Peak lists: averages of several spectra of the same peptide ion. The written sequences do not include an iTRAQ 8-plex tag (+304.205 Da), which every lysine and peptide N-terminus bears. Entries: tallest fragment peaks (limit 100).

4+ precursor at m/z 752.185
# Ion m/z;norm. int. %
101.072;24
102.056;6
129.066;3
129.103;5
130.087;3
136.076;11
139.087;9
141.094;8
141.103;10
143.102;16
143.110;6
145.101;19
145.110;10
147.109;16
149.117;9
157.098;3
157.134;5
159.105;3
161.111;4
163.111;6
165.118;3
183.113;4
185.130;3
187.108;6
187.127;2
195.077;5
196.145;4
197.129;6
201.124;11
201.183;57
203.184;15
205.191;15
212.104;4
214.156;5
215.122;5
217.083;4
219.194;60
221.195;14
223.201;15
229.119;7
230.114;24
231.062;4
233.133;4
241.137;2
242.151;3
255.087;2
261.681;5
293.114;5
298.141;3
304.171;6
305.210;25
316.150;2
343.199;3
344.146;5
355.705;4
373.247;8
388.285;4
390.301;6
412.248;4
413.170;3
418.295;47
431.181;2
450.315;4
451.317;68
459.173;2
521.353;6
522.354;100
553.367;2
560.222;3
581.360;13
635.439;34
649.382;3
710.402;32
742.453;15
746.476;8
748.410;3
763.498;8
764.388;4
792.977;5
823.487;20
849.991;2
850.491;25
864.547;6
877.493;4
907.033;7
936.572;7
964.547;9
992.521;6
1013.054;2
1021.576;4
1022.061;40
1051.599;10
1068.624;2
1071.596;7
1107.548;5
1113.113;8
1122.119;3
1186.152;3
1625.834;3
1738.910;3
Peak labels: 101.072 Imm-Q, 102.056 Imm-E, 136.076 Imm-Y, 157.134 int LA-CO, 183.113 int VT-H2O, 185.130 int LA, 201.124 int VT, 212.104 int TQ-H2O, 214.156 int QL-CO, 217.083 int TD, 229.119 int LD, 230.114 int TQ, 231.062 int DD, 242.151 int QL, 261.681 y2^2, 293.114 int YE, 298.141 int DVT-H2O, 305.210 intact tag, 316.150 int DVT, 343.199 int TQL, 344.146 int DID, 390.301 a1, 418.295 b1, 431.181 int DDVT, 451.317 y1, 459.173 int DIDD, 522.354 y2, 553.367 a2, 581.360 b2, 635.439 y3, 649.382 int DKT, 710.402 b3, 742.453 b7^2, 746.476 y4-NH3, 763.498 y4, 792.977 b8^2, 823.487 b4, 850.491 b9^2, 864.547 y5, 907.033 b10^2, 936.572 b5, 964.547 b11^2, 1013.054 b12-H2O^2, 1022.061 b12^2, 1051.599 b6, 1071.596 b13^2, 1113.113 b14-H2O^2, 1122.119 b14^2, 1186.152 b15^2
Suggested sequence: IYELLDKTDIDDVTQLAK
Estimated probability: 0.99
Competing matches: n/a
Formula: C114[13C]21H225N30[15N]3O42 | Bond coverage: 17 of 17 | Source protein: Phosphoenolpyruvate synthase (ppsA, P23538) | Residues: 69-86 | Protein's organism: Escherichia coli | Residues the ladder does not order: none

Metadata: The sample analysed here came from Escherichia coli. How were the ions fragmented? By HCD.